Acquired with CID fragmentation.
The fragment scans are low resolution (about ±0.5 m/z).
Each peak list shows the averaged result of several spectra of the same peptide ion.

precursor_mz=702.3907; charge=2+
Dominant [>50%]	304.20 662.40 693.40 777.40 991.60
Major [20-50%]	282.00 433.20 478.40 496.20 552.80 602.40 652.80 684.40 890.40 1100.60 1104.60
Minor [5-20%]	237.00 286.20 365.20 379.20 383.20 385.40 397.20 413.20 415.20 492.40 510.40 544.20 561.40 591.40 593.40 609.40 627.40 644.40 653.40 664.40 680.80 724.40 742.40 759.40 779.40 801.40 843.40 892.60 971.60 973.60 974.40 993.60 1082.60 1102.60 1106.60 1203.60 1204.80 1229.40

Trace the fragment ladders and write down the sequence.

The precursor is at m/z 702.3907, its charge is 2+, and its neutral mass is 1402.767 Da.

From the C-terminus, the y series, with water plus one proton (19.018) as its origin:
y2 304.20: +285.18 = perhaps E + R, or V + W (order unknown)
y3 433.20: +129.00 = E
y4 561.40: +128.20 = K/Q
y5 662.40: +101.00 = T
y6 777.40: +115.00 = D
y7 890.40: +113.00 = L/I
y8 991.60: +101.20 = T
y9 1104.60: +113.00 = L/I
y10 1203.60: +99.00 = V
Difference between MH+ and the last y ion: 200.17 = perhaps A + E, or C + P, or L/I + S, or T + V (order unknown)

b series | from N-terminus | start H+ (1.007):
b? 413.20: +412.19 = a gap that this step does not resolve
b? 627.40: +214.20 = perhaps D + V, or L/I + T (order unknown)
b? 742.40: +115.00 = D
b? 843.40: +101.00 = T
b? 971.60: +128.20 = K/Q
b? 1100.60: +129.00 = E
Remainder from the last b ion to MH+ minus water: 285.16 = perhaps E + R, or V + W (order unknown)

Putting the steps together: <gap 200.17>VLTLDT(K/Q)E<gap 285.18>. This is not a full sequence. L stands for leucine or isoleucine, which have the same mass.

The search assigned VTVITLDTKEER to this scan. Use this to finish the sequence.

VT weighs 200.116, for the gap of 200.17.
ER weighs 285.144, for the gap of 285.18.
Whole peptide: calculated 1402.767 Da, measured 1402.767.

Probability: 0.99
Fragment matches: {"y8+": 991.60, "y5+": 662.40, "y6+": 777.40, "p-H2O++": 693.40, "y2+": 304.20, "y7+": 890.40, "y10++": 602.40, "b10+": 1100.60, "y9++": 552.80, "y9+": 1104.60, "y8++ or b5-H2O+": 496.20, "y3+": 433.20, "y11++": 652.80, "b10-H2O+": 1082.60, "y4+": 561.40, "b6-H2O+": 609.40, "b7+": 742.40, "y10+": 1203.60, "y6-H2O+": 759.40, "y5-H2O+": 644.40, "a4+": 385.40, "b4+": 413.20, "y2-H2O+": 286.20, "b6+": 627.40, "b7-H2O+": 724.40, "b9+": 971.60, "y3-H2O+": 415.20, "b8+": 843.40}